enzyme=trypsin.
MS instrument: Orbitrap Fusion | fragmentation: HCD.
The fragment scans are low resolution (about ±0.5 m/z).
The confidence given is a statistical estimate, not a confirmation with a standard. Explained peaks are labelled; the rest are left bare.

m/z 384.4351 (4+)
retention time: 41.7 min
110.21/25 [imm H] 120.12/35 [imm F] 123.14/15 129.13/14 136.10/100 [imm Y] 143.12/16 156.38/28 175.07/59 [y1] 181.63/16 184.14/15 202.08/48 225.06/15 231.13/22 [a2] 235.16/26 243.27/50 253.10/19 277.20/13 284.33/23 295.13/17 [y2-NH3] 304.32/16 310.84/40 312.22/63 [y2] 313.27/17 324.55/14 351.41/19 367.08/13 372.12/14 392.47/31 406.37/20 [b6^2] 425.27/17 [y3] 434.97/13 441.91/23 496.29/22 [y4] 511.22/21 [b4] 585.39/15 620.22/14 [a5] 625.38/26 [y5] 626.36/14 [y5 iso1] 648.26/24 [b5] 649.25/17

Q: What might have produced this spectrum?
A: [Gln->pyro-Glu]-QFHDHYVEALHR, very strong, 99%